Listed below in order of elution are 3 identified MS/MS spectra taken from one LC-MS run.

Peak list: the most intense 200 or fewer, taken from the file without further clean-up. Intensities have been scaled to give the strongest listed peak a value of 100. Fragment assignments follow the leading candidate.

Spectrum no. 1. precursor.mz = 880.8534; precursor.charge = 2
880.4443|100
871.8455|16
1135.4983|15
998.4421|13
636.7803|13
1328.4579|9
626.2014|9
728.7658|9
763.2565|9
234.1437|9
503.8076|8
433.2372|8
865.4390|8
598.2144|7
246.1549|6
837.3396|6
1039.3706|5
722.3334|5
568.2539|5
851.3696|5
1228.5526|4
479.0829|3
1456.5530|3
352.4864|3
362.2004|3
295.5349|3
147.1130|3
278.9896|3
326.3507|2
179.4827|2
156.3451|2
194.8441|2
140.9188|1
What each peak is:
147.1130	y1 +K
234.1437	y2 +S
362.2004	y4 +GA
433.2372	y5 +A
722.3334	y8 +SSD
851.3696	y9 +E
998.4421	y10 +F
1135.4983	y11 +H
568.2539	y11(2+)
636.7803	y12(2+) +H
626.2014	b5
763.2565	b6 +H
1039.3706	b8 +FE
1328.4579	b11 +SSD
728.7658	b13(2+) +AG
598.2144	b10-18(2+)
871.8455	p-18(2+)
What it could be:
1) [Acetyl]-SDDEHHFESSDAGASK (prob. 99%)
PTMs: acetylation on the N-terminus | Monoisotopic mass: 1759.6922 Da | From protein: Eukaryotic translation initiation factor 5A-3 (ELF5A-3, Q9C505) | Protein positions: 2-17 | Organism: Arabidopsis thaliana

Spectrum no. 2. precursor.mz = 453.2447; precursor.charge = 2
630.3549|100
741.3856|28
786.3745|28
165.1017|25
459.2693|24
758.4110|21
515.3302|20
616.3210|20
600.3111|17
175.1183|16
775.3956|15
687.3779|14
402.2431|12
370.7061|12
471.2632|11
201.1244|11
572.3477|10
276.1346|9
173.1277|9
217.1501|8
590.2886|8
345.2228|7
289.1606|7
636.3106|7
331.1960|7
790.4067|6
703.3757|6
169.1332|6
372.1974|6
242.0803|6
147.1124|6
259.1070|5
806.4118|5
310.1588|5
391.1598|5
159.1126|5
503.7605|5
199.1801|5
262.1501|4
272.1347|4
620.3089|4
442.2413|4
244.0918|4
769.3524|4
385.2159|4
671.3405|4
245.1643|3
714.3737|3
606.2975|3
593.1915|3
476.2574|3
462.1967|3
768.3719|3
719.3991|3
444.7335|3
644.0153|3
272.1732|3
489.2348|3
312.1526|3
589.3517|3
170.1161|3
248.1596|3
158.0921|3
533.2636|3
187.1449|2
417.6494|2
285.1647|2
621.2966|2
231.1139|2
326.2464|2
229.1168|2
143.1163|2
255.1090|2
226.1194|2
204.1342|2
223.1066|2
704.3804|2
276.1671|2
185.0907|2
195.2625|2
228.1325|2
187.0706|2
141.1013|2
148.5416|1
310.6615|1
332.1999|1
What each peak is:
175.1183	y1 +R
289.1606	y2 +N
402.2431	y3 +I
515.3302	y4 +I
630.3549	y5 +D
758.4110	y6 +Q
276.1346	b2 +FQ
391.1598	b3 +D
158.0921	y1-17
272.1347	y2-17
385.2159	y3-17
741.3856	y6-17
370.7061	y6-18(2+)
259.1070	b2-17
444.7335	p-17(2+)
201.1244	int DI-28
228.1325	int IN
229.1168	int DI
244.0918	int QD
What it could be:
1) FQDIINR (prob. 99%)
PTMs: none | Monoisotopic mass: 904.4767 Da

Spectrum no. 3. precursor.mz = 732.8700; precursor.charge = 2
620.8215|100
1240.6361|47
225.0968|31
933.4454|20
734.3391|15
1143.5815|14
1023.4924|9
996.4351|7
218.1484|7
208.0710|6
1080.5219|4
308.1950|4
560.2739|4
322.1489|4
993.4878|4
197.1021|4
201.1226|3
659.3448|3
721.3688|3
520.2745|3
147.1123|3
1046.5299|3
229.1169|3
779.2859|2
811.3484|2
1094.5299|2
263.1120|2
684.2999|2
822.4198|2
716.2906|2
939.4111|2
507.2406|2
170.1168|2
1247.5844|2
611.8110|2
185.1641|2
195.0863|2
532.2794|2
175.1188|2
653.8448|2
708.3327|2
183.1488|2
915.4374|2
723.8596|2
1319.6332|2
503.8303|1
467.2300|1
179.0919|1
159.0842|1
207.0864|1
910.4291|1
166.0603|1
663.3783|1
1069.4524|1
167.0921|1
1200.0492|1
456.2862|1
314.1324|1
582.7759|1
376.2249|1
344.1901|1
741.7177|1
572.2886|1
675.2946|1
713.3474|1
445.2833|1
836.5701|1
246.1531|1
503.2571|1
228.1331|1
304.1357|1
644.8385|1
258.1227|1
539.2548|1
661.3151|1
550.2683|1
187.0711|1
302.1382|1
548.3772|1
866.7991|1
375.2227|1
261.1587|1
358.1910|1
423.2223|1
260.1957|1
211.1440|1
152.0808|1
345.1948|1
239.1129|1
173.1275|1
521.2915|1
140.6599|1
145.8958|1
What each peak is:
147.1123	y1 +K
218.1484	y2 +A
507.2406	y5 +SSD
721.3688	y7 +TL
933.4454	y9 +PD
467.2300	y9(2+)
1046.5299	y10 +I
1143.5815	y11 +P
1240.6361	y12 +P
620.8215	y12(2+)
225.0968	b2 +SH
322.1489	b3 +P
532.2794	b5 +PI
1247.5844	b12
201.1226	y2-17
915.4374	y9-18
611.8110	y12-18(2+)
207.0864	b2-18
304.1357	b3-18
197.1021	a2
723.8596	p-18(2+)
183.1488	int PI-28
187.0711	int DA
211.1440	int PI
308.1950	int PPI
314.1324	int PDT
423.2223	int PIPD
520.2745	int PPIPD
What it could be:
1) SHPPIPDTLSSDAK (prob. 99%)
PTMs: none | Monoisotopic mass: 1463.7256 Da

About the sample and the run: The sample was taken from Arabidopsis thaliana. The study maps nitrogen-dependent interactomes of the SnRK1 and TOR kinase complexes in Arabidopsis PSB-D cell suspension cultures. Bait fusions were analysed by GSrhino affinity purification or TurboID proximity labeling, in triplicate, under 48 h nitrogen starvation or after 1 mM KNO3 repletion (15 min or 1 h), with wild-type or GFP-TurboID negative controls. AP-MS: IgG magnetic bead purification of GSrhino baits, on-bead Trypsin/Lys-C digest. PL-MS: TurboID biotinylation, streptavidin enrichment under denaturing conditions, on-bead digest plus acid elution. Nano-LC on 50 cm µPAC C18 column, Q Exactive DDA top5, positive mode. Protein cleavage by trypsin. Mass spectrometer used: Q Exactive.